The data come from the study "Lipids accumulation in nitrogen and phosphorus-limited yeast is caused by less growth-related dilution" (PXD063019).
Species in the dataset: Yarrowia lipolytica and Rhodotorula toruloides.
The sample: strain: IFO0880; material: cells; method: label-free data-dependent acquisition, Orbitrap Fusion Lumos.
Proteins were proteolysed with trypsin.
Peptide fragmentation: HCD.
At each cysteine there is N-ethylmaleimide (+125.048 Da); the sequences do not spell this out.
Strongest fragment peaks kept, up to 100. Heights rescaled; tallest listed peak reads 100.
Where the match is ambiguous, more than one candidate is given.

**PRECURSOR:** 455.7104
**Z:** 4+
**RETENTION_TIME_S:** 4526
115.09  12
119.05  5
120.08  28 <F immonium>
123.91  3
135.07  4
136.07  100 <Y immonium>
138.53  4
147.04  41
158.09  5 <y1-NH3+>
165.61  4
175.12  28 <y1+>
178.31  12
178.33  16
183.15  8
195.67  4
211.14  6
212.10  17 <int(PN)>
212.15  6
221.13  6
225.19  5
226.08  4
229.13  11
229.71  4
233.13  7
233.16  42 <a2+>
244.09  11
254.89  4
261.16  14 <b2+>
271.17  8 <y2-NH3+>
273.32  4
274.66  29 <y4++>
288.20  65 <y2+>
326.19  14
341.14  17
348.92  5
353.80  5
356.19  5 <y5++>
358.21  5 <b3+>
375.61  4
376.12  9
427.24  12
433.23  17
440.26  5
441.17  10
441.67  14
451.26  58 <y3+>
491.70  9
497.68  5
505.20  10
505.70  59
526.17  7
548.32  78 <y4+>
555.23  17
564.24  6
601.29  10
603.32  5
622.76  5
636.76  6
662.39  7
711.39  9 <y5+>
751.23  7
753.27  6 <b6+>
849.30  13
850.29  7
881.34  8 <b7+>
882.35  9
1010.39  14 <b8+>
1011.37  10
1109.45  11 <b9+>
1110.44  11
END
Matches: {"IFPNEVQEVYPYLR plus an iron(III) ion in place of three protons (+52.911 Da), site not determined": 0.90}